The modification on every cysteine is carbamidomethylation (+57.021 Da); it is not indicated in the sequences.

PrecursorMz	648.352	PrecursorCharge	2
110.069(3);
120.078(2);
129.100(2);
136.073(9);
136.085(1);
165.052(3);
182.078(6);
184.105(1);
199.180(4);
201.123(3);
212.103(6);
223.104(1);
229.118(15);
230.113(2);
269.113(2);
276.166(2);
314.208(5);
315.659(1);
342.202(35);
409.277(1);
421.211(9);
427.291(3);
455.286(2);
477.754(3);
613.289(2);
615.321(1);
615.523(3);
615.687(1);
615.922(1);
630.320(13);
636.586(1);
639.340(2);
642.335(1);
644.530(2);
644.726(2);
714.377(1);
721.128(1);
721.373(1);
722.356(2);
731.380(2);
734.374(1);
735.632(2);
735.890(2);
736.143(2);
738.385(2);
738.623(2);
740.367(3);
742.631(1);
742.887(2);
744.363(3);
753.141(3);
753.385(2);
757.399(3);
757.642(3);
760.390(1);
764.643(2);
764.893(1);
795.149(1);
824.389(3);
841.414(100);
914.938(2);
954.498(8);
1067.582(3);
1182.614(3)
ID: IDIIPNPQERT 99%
Chemical formula: C56H94N16O19
Calculated mass: 1294.6881 Da
Bond coverage: 7 of 10
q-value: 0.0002
Observed mass: 1294.689 Da
Peaks accounted for: y7 at 841.414; b3 at 342.202; b2 at 229.118; y5 at 630.320; y7^2 at 421.211; y8 at 954.498; PN internal at 212.103; a3 at 314.208; y9 at 1067.582; y6 at 744.363; a2 at 201.123; a4 at 427.291; y10 at 1182.614; y7-17 at 824.389; y8^2 at 477.754; y5-17 at 613.289; b4 at 455.286; prec-18^2 at 639.340; y2 at 276.166; PNPQER internal at 722.356

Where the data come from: The sample was taken from Homo sapiens. Enzymatic digestion was performed using trypsin. Ions fragmented via HCD.